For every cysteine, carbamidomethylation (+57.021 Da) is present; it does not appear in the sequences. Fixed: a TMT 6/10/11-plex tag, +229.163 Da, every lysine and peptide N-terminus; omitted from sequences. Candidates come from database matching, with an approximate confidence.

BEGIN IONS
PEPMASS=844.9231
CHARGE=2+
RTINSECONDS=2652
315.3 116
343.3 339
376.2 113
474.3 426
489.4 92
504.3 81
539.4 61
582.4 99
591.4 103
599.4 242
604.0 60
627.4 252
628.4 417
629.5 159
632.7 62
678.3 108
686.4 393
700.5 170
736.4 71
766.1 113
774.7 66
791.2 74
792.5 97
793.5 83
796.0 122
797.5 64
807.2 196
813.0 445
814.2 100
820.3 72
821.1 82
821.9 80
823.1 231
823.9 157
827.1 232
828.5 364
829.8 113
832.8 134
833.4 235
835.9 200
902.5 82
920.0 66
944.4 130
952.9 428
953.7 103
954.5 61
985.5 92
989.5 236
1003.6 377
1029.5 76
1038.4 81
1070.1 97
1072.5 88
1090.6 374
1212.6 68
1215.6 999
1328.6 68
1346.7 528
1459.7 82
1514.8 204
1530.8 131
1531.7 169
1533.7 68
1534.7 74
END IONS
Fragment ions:
- 599.4: y(5)+
- 686.4: y(6)+ +S
- 902.5: y(8)+ +SE
- 989.5: y(9)+ +S
- 1215.6: y(11)+ +PE
- 1346.7: y(12)+ +M
- 343.3: b(1)+ +I
- 474.3: b(2)+ +M
- 700.5: b(4)+ +PE
- 1003.6: b(7)+ +SSE
- 1090.6: b(8)+ +S
- 1514.8: b(12)+
- 582.4: y(5)-NH3+
- 797.5: y(7)-H2O+
- 1328.6: y(12)-H2O+
- 985.5: b(7)-H2O+
- 1072.5: b(8)-H2O+
- 315.3: a(1)+
- 835.9: prec-H2O++
Rank 1: IMPESSESPPTER, high
Mods: only the fixed ones
Elemental formula: C68[13C]4H118N17[15N]O26S
Calculated mass: 1687.8290 Da
Cleavages seen: 7 of 12
Order taken from the database: P3-E4, S6-E7, P9-E12

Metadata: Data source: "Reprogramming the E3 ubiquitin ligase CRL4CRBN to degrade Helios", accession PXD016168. In terms of species, the sample is from Homo sapiens. Experimental condition: run type: fraction series; strain: Jurkat; material: cells; health: T-cell acute lymphoblastic leukemia cell line; time: 4 hours; tmt channels: vehicle (DMSO) x3, ALV1 1 µM, ALV2 1 µM; fraction: 22. The proteins had been digested by trypsin. For these measurements the instrument was Orbitrap Fusion Lumos and fragmentation was done by CID. Fragments were measured at unit resolution, so match them within 0.5 m/z.